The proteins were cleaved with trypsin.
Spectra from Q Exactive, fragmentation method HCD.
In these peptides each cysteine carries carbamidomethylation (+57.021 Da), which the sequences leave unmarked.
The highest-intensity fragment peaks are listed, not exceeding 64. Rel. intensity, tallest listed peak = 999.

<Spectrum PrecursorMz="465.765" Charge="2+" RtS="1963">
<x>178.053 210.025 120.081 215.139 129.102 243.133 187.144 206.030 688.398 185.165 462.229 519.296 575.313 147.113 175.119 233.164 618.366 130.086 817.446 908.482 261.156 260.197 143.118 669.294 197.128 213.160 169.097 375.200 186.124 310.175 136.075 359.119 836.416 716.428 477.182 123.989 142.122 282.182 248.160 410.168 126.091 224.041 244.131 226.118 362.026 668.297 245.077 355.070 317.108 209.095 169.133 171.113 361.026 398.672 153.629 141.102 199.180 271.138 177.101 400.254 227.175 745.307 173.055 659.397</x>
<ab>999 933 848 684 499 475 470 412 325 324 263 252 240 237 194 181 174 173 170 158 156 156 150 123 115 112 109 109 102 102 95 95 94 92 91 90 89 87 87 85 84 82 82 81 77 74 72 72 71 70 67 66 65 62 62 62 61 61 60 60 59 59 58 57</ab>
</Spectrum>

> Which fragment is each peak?
147.113 y1, 261.156 y2, 375.200 y3, 462.229 y4, 575.313 y5, 688.398 y6, 817.446 y7, 243.133 b2, 129.102 y1-H2O, 130.086 y1-NH3, 244.131 y2-NH3, 215.139 a2

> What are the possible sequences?
IELLSNNK
Assignment confidence: 0.99
Also possible: n/a

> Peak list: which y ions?
y1, y2, y3, y4, y5, y6 and y7.

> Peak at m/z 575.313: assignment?
The ion observed at m/z 575.313 is y5. It represents the last 5 residues (LSNNK), charge 1+.

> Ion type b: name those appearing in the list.
b2.

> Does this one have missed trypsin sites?
Missed sites: 0.